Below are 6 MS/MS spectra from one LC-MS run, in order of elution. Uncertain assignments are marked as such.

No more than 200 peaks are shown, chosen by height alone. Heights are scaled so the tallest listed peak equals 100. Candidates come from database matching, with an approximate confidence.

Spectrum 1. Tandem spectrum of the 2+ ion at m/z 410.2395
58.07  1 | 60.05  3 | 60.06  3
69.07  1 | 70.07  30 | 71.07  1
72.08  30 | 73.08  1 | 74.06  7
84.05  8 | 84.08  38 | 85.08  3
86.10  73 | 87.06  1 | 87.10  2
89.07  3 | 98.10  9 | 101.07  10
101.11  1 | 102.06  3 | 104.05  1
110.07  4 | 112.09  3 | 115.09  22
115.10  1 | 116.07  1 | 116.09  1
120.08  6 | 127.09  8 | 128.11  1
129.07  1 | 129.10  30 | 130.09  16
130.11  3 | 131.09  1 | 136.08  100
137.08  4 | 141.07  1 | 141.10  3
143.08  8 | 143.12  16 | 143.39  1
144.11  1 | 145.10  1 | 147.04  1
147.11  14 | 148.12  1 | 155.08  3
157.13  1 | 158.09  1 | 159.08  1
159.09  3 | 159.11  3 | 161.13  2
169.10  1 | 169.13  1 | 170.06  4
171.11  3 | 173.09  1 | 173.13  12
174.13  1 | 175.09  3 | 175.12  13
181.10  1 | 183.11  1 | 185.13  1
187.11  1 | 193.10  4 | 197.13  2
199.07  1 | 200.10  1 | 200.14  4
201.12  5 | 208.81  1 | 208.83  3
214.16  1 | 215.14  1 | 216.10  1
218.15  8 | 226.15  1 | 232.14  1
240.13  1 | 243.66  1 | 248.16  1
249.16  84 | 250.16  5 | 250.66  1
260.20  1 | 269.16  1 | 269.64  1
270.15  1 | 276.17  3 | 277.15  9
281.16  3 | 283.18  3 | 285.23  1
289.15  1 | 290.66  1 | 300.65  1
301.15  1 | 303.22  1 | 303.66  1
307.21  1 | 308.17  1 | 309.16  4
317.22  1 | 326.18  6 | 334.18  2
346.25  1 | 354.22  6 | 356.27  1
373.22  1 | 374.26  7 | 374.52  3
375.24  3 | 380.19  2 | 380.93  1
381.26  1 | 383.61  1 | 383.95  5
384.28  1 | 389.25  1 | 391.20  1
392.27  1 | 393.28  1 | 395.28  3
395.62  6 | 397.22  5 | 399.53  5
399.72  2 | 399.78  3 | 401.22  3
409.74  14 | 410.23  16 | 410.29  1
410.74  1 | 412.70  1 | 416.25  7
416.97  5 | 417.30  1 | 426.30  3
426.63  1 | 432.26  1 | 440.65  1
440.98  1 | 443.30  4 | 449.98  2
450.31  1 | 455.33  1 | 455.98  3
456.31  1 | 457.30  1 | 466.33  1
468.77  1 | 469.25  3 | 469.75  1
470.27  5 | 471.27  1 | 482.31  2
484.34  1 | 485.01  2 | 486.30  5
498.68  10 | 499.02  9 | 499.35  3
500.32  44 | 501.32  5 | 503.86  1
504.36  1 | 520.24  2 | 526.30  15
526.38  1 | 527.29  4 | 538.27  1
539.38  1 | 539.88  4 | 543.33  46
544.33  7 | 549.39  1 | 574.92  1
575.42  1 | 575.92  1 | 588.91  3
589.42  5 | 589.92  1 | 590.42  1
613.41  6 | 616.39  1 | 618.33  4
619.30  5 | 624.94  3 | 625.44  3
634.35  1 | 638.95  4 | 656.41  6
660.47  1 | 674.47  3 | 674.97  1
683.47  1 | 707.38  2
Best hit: YIGPK[Carbamyl]AK [good]
Assignments:
imm(P): 70.07
imm(P) isotope: 71.07
imm(K-NH3): 84.08
imm(K-NH3) isotope: 85.08
imm(L/I): 86.10
imm(L/I) isotope: 87.10
imm(K): 101.11
GP-CO internal: 127.09
y1-H2O: 129.10
y1-NH3: 130.09
y1-H2O isotope: 130.11
y1-NH3 isotope: 131.09
imm(Y): 136.08
imm(Y) isotope: 137.08
IG-CO internal: 143.12
y1: 147.11
y1 isotope: 148.12
GP internal: 155.08
IG internal: 171.11
y2-H2O: 200.14
y2-NH3: 201.12
y2: 218.15
y4 2+: 243.66
a2: 249.16
a2 isotope: 250.16
b2: 277.15
GPK[Carbamyl] internal: 326.18
b3: 334.18
y3: 389.25
GPK[Carbamyl]A internal: 397.22
y4: 486.30
y5-NH3: 526.30
y5: 543.33
y5 isotope: 544.33
y6: 656.41

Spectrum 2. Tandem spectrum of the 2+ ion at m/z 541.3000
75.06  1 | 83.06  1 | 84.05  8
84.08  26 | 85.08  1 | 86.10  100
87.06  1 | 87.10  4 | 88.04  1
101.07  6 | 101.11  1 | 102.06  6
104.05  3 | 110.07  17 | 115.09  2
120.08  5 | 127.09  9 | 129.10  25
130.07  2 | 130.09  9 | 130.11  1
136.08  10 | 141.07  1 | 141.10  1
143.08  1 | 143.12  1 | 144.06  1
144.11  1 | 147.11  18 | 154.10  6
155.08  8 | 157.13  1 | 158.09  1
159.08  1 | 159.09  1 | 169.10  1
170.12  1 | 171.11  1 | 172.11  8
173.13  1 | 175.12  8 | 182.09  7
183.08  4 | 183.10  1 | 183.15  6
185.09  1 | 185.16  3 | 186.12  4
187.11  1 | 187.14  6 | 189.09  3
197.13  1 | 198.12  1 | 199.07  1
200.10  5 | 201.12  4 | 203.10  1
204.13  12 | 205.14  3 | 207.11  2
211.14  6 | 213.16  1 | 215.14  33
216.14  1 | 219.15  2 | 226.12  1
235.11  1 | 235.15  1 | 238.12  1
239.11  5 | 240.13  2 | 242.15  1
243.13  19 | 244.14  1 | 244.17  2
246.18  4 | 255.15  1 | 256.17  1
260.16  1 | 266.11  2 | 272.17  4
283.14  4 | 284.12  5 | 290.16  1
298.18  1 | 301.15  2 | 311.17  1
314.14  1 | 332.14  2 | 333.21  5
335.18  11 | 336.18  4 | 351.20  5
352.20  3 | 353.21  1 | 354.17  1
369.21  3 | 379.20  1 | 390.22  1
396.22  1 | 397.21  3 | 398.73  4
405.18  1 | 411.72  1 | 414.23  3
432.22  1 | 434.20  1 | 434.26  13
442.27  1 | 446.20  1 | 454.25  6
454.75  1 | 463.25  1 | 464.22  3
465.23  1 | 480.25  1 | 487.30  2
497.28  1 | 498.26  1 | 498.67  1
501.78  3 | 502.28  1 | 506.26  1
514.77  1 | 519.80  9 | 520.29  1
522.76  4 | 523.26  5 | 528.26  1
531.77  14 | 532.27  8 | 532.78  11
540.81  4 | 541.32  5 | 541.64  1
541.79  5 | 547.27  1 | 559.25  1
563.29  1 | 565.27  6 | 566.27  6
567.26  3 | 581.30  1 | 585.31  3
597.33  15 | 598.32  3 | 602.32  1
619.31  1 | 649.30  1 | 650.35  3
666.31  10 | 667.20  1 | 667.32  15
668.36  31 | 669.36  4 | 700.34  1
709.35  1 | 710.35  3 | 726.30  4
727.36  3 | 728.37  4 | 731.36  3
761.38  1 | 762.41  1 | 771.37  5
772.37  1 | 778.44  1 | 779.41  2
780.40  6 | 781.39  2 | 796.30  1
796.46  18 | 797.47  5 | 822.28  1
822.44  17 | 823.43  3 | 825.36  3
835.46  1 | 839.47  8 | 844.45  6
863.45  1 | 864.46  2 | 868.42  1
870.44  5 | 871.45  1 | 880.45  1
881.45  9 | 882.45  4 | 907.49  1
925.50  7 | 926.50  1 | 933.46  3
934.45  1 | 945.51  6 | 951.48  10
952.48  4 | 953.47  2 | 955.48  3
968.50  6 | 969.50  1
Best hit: IEK[Carbamyl]AYTSVK [good]
Assignments:
imm(E-H2O): 84.05
imm(K-NH3): 84.08
imm(K-NH3) isotope: 85.08
imm(L/I): 86.10
imm(L/I) isotope: 87.10
imm(K): 101.11
imm(E): 102.06
y1-H2O: 129.10
y1-NH3: 130.09
y1-H2O isotope: 130.11
imm(Y): 136.08
y1: 147.11
SV-H2O internal: 169.10
SV internal: 187.11
TS internal: 189.09
AY-CO internal: 207.11
a2: 215.14
a2 isotope: 216.14
AY internal: 235.11
b2: 243.13
b2 isotope: 244.14
y2: 246.18
EK[Carbamyl]-H2O internal: 283.14
y5-H2O 2+: 290.16
EK[Carbamyl] internal: 301.15
y3: 333.21
b3-H2O: 396.22
b3-NH3: 397.21
y7-NH3 2+: 411.72
b3: 414.23
y4: 434.26
y5: 597.33
y6-H2O: 650.35
y6: 668.36
y7-NH3: 822.44
y7: 839.47
y8-NH3: 951.48
y8-NH3 isotope: 952.48
y8: 968.50
y8 isotope: 969.50

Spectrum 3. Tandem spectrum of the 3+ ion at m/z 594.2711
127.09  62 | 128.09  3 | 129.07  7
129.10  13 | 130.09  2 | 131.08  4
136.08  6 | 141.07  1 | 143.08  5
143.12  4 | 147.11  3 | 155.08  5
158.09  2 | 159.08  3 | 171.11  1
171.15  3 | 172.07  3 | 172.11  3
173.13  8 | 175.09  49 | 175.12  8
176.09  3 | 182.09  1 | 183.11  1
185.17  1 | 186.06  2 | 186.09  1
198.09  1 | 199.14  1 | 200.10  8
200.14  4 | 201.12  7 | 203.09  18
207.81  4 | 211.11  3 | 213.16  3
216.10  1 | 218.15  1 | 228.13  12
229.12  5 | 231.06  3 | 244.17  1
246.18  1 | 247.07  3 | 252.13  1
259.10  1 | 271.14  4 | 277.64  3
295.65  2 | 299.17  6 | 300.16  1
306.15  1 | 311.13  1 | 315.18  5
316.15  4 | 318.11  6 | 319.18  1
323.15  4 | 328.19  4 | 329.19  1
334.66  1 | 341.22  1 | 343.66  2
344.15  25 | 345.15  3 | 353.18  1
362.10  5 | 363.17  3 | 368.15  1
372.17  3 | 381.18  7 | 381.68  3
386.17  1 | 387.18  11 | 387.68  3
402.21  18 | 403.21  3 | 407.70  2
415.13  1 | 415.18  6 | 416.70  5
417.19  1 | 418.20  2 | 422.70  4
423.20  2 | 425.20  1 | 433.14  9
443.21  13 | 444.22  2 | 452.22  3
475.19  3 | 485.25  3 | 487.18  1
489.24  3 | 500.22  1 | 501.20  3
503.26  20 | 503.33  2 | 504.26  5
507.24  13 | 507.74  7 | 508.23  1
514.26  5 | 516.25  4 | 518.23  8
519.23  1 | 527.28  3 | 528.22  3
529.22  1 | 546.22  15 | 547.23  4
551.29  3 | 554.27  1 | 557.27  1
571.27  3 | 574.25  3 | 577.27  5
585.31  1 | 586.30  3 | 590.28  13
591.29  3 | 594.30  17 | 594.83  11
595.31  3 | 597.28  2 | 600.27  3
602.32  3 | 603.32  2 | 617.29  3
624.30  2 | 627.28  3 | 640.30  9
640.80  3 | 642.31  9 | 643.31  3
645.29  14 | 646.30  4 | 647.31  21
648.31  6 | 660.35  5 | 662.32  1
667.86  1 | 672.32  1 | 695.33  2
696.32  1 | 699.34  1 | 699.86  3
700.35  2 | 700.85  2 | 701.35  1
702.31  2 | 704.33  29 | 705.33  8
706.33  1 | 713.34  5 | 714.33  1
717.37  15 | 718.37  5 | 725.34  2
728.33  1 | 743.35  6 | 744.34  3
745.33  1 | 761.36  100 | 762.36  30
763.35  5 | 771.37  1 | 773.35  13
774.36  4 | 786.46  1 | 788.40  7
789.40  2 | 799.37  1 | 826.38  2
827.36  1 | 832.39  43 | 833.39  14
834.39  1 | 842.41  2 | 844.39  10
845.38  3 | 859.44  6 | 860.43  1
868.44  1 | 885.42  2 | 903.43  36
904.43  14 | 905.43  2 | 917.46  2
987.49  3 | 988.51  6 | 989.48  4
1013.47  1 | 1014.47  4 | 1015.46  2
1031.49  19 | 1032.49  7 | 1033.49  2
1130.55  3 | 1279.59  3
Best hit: AMDDLVQAAGGGSTSGM[Carbamidomethyl]R [fair]
Assignments:
y1-NH3: 158.09
a2: 175.09
y1: 175.12
a2 isotope: 176.09
y2 2+: 182.09
b2: 203.09
b3: 318.11
y7-NH3 2+: 368.15
b4-H2O: 415.13
b4: 433.14
a5: 518.23
a5 isotope: 519.23
b5-H2O: 528.22
b5-H2O isotope: 529.22
b5: 546.22
b5 isotope: 547.23
b6-H2O: 627.28
b6: 645.29
b6 isotope: 646.30
b7: 773.35
b7 isotope: 774.36
b8-H2O: 826.38
b8-NH3: 827.36
b8: 844.39
b8 isotope: 845.38

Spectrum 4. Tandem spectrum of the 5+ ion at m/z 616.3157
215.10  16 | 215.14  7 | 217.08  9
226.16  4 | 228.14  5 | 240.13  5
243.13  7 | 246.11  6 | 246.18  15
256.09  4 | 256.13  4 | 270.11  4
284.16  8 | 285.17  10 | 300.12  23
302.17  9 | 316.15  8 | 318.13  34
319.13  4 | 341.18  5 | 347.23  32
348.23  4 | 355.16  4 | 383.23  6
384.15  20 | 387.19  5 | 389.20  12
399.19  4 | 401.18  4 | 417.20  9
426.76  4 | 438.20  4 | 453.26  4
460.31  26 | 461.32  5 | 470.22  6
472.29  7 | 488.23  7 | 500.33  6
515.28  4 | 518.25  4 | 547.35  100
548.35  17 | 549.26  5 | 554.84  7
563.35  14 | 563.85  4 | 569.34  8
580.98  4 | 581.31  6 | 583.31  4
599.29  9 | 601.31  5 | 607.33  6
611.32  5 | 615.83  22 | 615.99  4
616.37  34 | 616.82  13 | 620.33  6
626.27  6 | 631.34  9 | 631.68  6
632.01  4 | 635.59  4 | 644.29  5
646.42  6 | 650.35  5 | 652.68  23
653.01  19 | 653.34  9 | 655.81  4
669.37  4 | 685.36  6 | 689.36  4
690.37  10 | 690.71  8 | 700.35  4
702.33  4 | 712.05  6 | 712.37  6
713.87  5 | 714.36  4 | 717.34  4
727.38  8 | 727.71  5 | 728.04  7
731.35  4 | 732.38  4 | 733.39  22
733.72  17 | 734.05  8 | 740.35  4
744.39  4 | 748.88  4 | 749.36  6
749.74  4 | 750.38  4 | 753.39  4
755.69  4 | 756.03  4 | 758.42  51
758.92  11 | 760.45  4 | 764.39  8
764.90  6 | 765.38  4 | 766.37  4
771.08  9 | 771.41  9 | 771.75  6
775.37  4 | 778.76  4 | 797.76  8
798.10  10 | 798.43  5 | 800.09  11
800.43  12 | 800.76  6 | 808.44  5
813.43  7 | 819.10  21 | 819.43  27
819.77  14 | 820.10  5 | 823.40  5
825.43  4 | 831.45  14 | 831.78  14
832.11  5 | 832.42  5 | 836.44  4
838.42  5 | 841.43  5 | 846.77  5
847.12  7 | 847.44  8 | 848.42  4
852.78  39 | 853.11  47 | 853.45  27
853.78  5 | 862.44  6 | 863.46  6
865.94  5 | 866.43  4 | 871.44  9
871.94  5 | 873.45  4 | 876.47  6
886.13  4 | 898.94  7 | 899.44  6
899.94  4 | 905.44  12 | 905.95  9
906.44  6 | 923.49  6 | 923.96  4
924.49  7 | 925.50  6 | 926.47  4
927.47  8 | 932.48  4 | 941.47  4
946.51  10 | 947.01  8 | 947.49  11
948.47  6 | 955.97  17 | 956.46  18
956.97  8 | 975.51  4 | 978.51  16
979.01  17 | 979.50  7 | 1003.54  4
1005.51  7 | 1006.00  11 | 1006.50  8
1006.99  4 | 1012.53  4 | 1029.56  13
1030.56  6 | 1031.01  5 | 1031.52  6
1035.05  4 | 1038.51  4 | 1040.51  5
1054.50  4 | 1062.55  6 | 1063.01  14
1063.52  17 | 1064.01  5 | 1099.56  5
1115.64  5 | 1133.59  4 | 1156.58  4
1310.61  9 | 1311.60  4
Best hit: TTDVTGSIELPKD[Carbamidomethyl]KEM[Oxidation]VMPGDNVSITVK [speculative] or TTDVTGSIE[Carbamidomethyl]LPKDKEM[Oxidation]VMPGDNVSITVK [speculative] or TTDVTGSIELPK[Carbamidomethyl]DKEMVM[Oxidation]PGDNVSITVK [speculative]
Assignments (first sequence):
TGS internal: 246.11
y2: 246.18
PGD internal: 270.11
SIT-H2O internal: 284.16
b3-H2O: 300.12
SIT internal: 302.17
TDV internal: 316.15
b3: 318.13
b3 isotope: 319.13
y3: 347.23
y3 isotope: 348.23
PGDN internal: 384.15
GSIE internal: 387.19
a4: 389.20
b4-H2O: 399.19
b4: 417.20
y4: 460.31
y4 isotope: 461.32
y10 2+: 515.28
b5: 518.25
y5: 547.35
y5 isotope: 548.35
b7-H2O: 644.29
y6: 646.42
y7: 760.45
y15-CH4SO 2+: 800.43
y15 2+: 832.42
y10-NH3: 1012.53
y10: 1029.56
y10 isotope: 1030.56

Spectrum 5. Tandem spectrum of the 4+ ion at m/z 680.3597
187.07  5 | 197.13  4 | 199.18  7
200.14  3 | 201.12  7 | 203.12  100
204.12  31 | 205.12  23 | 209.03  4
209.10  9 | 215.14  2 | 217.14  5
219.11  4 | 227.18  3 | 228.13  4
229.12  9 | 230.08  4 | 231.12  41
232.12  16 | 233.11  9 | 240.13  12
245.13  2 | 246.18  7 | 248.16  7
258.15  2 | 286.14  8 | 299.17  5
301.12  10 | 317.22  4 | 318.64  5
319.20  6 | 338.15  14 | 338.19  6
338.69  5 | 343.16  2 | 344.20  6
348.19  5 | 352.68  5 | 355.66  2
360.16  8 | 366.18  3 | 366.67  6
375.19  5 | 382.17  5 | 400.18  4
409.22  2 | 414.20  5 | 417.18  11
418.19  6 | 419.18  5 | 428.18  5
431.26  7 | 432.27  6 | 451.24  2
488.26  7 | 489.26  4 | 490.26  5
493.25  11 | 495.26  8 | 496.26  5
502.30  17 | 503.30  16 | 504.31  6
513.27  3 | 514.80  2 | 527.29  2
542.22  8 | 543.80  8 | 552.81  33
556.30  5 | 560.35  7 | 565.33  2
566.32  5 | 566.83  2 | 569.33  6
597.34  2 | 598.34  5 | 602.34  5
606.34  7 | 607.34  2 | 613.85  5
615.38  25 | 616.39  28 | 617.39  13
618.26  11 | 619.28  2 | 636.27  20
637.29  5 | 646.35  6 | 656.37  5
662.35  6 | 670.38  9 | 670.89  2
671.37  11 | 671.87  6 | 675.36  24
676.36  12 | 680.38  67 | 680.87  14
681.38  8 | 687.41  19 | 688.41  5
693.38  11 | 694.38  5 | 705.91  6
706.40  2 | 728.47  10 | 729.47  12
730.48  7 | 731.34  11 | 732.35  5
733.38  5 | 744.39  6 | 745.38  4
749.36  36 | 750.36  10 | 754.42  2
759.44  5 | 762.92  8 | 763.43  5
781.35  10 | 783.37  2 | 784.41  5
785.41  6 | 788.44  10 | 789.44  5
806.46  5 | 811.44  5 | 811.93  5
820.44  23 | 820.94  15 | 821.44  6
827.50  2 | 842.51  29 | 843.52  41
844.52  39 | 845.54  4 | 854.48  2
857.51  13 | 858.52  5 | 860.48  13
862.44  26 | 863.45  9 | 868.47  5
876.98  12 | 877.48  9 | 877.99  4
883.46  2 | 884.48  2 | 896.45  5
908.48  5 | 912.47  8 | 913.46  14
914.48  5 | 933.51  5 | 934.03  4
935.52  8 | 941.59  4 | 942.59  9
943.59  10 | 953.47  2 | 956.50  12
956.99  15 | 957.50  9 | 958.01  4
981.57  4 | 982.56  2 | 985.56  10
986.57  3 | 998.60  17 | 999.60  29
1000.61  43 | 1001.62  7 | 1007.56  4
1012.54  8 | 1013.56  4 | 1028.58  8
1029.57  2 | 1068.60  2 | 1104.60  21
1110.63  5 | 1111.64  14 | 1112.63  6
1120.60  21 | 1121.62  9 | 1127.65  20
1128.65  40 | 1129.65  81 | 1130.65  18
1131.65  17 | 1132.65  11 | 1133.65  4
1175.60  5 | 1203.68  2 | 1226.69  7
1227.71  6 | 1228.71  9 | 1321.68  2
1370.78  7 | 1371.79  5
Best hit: HANIGISLPGSGENPAAPVFIDGEKVK with an M+1 precursor [tentative] or HANIGISLPGSGEN[Deamidated]PAAPVFIDGEKVK [speculative]
Assignments (first sequence):
b2: 209.10
y2: 246.18
y6 2+: 338.19
y6 2+ isotope: 338.69
b5: 493.25
b12-H2O 2+: 543.80
y5: 560.35
y10 2+: 566.32
y10 2+ isotope: 566.83
b6: 606.34
y6: 675.36
y6 isotope: 676.36
b7: 693.38
b7 isotope: 694.38
b17-NH3 2+: 785.41
y7: 788.44
b8: 806.46
b19-NH3 2+: 883.46
y8: 935.52
y19 2+: 956.50
y19 2+ isotope: 956.99
y19 2+ 2nd isotope: 957.50
b12: 1104.60
y13: 1370.78
y13 isotope: 1371.79

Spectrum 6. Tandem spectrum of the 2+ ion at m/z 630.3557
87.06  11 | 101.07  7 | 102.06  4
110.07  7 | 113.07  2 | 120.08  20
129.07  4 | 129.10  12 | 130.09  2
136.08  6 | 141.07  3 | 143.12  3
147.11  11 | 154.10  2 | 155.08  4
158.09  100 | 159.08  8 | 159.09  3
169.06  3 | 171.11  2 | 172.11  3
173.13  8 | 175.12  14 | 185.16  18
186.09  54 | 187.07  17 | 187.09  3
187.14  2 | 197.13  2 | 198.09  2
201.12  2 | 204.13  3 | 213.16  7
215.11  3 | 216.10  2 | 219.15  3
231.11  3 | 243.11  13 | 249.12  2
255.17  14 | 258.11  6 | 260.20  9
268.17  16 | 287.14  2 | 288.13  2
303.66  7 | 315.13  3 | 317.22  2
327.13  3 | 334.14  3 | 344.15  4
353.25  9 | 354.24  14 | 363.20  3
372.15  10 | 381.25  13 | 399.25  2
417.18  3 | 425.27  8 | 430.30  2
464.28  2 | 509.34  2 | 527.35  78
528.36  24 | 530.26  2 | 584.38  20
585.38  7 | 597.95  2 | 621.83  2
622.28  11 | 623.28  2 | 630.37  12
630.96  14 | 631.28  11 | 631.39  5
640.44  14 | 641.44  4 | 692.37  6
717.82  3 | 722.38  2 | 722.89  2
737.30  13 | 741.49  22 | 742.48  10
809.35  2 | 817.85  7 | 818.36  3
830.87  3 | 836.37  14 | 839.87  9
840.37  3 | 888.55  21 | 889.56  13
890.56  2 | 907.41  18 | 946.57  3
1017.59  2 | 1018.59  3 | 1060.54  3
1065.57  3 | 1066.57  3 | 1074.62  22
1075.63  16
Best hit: [Carbamidomethyl]-GAGEFTLPGLLK [fair]
Assignments:
a1: 87.06
AG-CO internal: 101.07
imm(E): 102.06
imm(F): 120.08
AG internal: 129.07
y1-H2O: 129.10
y1-NH3: 130.09
GL-CO internal: 143.12
y1: 147.11
PG internal: 155.08
a2: 158.09
GE-CO internal: 159.08
a2 isotope: 159.09
GE-H2O internal: 169.06
GL internal: 171.11
b2: 186.09
GE internal: 187.07
b2 isotope: 187.09
a3: 215.11
FT-H2O internal: 231.11
b3: 243.11
FT internal: 249.12
AGE internal: 258.11
y2: 260.20
LPG internal: 268.17
GEF internal: 334.14
a4: 344.15
b4: 372.15
LPGL internal: 381.25
y4: 430.30
y5: 527.35
y5 isotope: 528.36
y6: 640.44
y6 isotope: 641.44
y7: 741.49
y8: 888.55
y8 isotope: 889.56
y8 2nd isotope: 890.56
y9: 1017.59
y10: 1074.62
y10 isotope: 1075.63

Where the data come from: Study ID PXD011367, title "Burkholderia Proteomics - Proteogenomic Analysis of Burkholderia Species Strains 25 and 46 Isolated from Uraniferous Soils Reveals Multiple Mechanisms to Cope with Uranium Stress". Source species: Burkholderia sp. H5.7(2011). Experimental condition: strain: SRS-46; genome: SAMN08567954; material: cells; treatment: untreated (no uranium); dose: 0 µM uranium; time: 1 day; medium: 4 M medium with 0.04% yeast extract. The enzyme used for digestion was trypsin. Mass spectrometer: Q Exactive.